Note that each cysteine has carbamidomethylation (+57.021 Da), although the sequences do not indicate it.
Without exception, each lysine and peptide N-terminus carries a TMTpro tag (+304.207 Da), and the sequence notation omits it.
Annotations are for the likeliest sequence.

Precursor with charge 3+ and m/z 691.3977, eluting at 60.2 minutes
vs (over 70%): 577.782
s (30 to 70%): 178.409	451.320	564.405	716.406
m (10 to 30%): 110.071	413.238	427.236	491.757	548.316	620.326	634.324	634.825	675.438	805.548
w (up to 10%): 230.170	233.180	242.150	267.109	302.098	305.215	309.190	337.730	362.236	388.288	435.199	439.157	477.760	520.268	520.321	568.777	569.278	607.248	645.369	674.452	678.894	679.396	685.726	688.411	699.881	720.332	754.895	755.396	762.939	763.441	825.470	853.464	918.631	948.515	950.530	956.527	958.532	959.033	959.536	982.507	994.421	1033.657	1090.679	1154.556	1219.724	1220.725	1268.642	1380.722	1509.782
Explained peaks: Imm-H 110.071 | int(LQ) 242.150 | int(HE) 267.109 | int(EGD) 302.098 | intact tag 305.215 | b1 362.236 | b5^2+ 427.236 | int(PAHE) 435.199 | int(HEGD) 439.157 | y1 451.320 | b6^2+ 491.757 | b7^2+ 520.268 | a2 520.321 | b2 548.316 | y2 564.405 | b8-18^2+ 568.777 | b8-18^2+ isotope 569.278 | b8^2+ 577.782 | int(PAHEGD) 607.248 | b9^2+ 634.324 | b9^2+ isotope 634.825 | b3 645.369 | y3-18 674.452 | y3-17 675.438 | y9^2+ 678.894 | y9^2+ isotope 679.396 | parent-17^3+ 685.726 | a4 688.411 | b4 716.406 | b11^2+ 754.895 | b11^2+ isotope 755.396 | y11^2+ 762.939 | y11^2+ isotope 763.441 | y4 805.548 | a5 825.470 | b5 853.464 | y5 918.631 | b6 982.507 | y6 1033.657 | y7 1090.679 | b8 1154.556 | y8 1219.724 | y8 isotope 1220.725 | b10 1380.722
Match: GWPAHEGDILQIK
Match probability: 99%
Could also be: n/a
PTMs: only the fixed ones; Chemical formula: C83[13C]14H152N20[15N]4O25; Calculated monoisotopic mass: 2071.1712 Da; Bonds covered: 12 of 12; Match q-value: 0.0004; From protein: WD repeat-containing protein 81 (WDR81, Q562E7); Location: 1823-1835; Protein's organism: Homo sapiens

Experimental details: The material is from Homo sapiens. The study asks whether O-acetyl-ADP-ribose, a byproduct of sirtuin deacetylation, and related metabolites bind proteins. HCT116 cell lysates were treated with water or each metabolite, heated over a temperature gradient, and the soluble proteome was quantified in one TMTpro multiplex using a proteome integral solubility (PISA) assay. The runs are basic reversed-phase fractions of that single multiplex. Sample details: strain: HCT116; material: cell lysate; extract: soluble fraction after 48-58 °C heat gradient; multiplexed treatments: water control, O-acetyl-ADP-ribose, ADP-ribose, nicotinamide, NAD, AMP (1 mM each). enzyme=trypsin. The peptide ions were fragmented by HCD; the mass spectrometer was Orbitrap Fusion Lumos.